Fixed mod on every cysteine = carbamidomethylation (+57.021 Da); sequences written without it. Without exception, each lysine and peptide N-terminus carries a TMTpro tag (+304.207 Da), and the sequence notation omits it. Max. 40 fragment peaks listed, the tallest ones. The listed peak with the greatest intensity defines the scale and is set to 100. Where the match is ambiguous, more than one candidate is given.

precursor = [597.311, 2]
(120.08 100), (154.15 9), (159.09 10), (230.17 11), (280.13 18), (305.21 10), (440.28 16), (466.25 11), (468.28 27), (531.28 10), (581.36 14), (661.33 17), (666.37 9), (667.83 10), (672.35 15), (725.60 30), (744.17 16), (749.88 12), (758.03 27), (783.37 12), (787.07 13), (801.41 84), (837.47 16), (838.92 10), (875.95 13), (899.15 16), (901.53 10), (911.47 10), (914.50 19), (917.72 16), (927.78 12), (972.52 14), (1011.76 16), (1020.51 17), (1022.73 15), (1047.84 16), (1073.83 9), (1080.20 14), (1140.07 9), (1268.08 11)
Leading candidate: YEFGIFN (confidence 0.80); alternatively none of these (confidence 0.20)
Measured neutral mass: 1192.607 Da
Peak annotations:
(120.08 100) (imm. F), (154.15 9) (n/a), (159.09 10) (n/a), (230.17 11) (n/a), (280.13 18) (y2), (305.21 10) (whole tag), (440.28 16) (a1), (466.25 11) (n/a), (468.28 27) (b1), (531.28 10) (n/a), (581.36 14) (n/a), (661.33 17) (n/a), (666.37 9) (n/a), (667.83 10) (n/a), (672.35 15) (n/a), (725.60 30) (n/a), (744.17 16) (n/a), (749.88 12) (n/a), (758.03 27) (n/a), (783.37 12) (n/a), (787.07 13) (n/a), (801.41 84) (b4), (837.47 16) (n/a), (838.92 10) (n/a), (875.95 13) (n/a), (899.15 16) (n/a), (901.53 10) (n/a), (911.47 10) (n/a), (914.50 19) (b5), (917.72 16) (n/a), (927.78 12) (n/a), (972.52 14) (n/a), (1011.76 16) (n/a), (1020.51 17) (n/a), (1022.73 15) (n/a), (1047.84 16) (n/a), (1073.83 9) (n/a), (1080.20 14) (n/a), (1140.07 9) (n/a), (1268.08 11) (n/a)

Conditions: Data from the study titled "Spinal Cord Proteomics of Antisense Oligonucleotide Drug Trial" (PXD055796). The sample derives from Homo sapiens. The sample: run type: fraction series; material: spinal cord tissue; extract: high-pH reversed-phase peptide fraction; fraction: 86. The protein sample was treated with trypsin for digestion. Fragment spectra were generated by HCD and measured on Orbitrap Astral.